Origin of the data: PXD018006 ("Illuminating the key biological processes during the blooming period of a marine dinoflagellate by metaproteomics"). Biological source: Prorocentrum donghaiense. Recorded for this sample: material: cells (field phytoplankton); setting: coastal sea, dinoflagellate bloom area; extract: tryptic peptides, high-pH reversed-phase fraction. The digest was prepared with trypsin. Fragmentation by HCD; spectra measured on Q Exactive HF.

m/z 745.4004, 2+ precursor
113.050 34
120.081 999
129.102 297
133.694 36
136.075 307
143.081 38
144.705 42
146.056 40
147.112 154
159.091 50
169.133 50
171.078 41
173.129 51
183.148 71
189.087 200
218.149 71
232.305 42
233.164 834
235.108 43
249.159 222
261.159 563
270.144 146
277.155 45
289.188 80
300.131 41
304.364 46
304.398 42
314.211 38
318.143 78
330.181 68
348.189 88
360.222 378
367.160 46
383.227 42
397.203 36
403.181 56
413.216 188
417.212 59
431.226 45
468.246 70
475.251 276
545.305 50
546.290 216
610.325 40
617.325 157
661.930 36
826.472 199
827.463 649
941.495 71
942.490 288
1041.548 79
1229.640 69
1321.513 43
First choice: LFSTVDPLAAN[Deamidated]AAAK
Estimated confidence: almost certain, 99%
Molecular formula: C67H108N16O22 | Calculated mass: 1488.7824 Da | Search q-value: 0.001 | Measured neutral mass: 1488.786 Da
Fragment annotation: y1 at 147.112; y2 at 218.149; y3 at 289.188; y4 at 360.222; y5 at 475.251; y6 at 546.290; y7 at 617.325; y9 at 827.463; y10 at 942.490; y11 at 1041.548; y13 at 1229.640; b2 at 261.159; b3 at 348.189; y1-H2O at 129.102; b3-H2O at 330.181; b4-H2O at 431.226; a2 at 233.164; AA internal at 143.081; ST-H2O internal at 171.078; ST internal at 189.087; FS internal at 235.108; STVD internal at 403.181; PLAAN[Deamidated] internal at 468.246; immonium F at 120.081